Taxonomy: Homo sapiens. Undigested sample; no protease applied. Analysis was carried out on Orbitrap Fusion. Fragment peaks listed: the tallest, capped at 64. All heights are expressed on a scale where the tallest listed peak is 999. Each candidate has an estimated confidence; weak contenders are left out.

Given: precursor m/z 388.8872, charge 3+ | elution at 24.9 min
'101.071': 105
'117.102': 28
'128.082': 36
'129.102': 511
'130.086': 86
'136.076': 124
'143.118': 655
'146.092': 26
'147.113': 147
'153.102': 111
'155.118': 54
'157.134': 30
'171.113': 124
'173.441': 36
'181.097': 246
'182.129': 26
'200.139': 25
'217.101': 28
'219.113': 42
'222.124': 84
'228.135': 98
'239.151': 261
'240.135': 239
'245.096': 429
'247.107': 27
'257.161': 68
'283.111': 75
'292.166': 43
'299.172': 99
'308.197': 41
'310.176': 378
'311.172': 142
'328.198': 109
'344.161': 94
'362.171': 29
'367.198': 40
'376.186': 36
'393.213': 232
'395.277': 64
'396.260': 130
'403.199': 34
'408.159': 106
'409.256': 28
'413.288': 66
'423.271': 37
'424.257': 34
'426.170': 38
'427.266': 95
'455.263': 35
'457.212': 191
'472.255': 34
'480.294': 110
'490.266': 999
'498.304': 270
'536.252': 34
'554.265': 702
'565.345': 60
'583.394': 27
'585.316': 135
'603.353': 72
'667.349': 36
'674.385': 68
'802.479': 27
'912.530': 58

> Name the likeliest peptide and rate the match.
AVQKAIPM[Oxidation]YK
Probability correct: 99%

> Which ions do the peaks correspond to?
  101.071 immonium Q
  129.102 y1-H2O
  130.086 y1-NH3
  136.076 immonium Y
  143.118 a2
  147.113 y1
  153.102 b2-H2O
  171.113 b2
  292.166 y2-H2O
  299.172 b3
  310.176 y2
  328.198 int. QKA
  393.213 y3-CH4SO
  408.159 int. PM[Oxidation]Y
  409.256 b4-H2O
  427.266 b4
  457.212 y3
  480.294 b5-H2O
  490.266 y4-CH4SO
  498.304 b5
  536.252 y4-H2O
  554.265 y4
  603.353 y5-CH4SO
  667.349 y5
  674.385 y6-CH4SO
  802.479 y7-CH4SO

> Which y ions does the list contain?
y1, y2, y3, y4 and y5.